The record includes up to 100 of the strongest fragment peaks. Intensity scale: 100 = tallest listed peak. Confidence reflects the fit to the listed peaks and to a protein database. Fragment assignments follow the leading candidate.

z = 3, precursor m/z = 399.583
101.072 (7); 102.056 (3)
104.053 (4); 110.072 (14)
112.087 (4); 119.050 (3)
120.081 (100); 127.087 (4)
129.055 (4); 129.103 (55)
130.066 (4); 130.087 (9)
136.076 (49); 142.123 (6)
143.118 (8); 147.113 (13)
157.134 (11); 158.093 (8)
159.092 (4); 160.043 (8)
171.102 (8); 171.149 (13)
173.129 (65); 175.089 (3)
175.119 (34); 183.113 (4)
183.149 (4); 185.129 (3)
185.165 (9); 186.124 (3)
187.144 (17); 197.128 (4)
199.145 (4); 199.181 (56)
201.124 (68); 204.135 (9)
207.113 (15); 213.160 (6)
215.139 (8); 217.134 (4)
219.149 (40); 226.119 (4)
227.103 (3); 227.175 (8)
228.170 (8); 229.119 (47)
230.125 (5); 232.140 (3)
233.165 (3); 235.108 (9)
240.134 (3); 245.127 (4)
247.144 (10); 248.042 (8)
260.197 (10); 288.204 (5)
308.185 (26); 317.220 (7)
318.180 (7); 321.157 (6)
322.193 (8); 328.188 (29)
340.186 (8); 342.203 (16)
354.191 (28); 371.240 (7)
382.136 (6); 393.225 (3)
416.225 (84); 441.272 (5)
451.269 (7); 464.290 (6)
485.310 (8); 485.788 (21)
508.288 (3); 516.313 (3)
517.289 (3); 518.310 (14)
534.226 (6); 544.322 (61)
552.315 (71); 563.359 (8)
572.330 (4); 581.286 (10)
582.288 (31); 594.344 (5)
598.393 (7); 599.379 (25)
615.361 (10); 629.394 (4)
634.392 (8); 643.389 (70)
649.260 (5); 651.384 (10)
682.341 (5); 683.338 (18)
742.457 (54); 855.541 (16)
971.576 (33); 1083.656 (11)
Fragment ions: 112.087 Imm-R-NH3, 158.093 y1-NH3, 175.119 y1, 199.181 a2, 227.175 b2, 232.140 y2, 328.188 internal DIV, 342.203 b3, 416.225 y4, 441.272 internal IDIV, 485.788 y9++, 544.322 y5, 643.389 y6, 742.457 y7, 855.541 y8, 1083.656 y10
Peptide call: LIDIVVKPSGR (prob. 99%)
Mods: none
Matched intensity: 30%
Cleavages seen: 9 of 10
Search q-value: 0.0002
Protein's organism: Trypanosoma brucei
Measured neutral mass: 1195.727 Da
Residues the ladder does not order: P8-S9

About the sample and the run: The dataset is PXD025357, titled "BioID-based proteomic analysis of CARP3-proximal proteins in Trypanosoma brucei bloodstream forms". The sample was taken from Trypanosoma brucei. Experimental condition: material: cells; time: bloodstream form. The peptides result from digestion with trypsin. The instrument used was Q Exactive. The software merged each recognised isotope cluster into one peak at charge 1.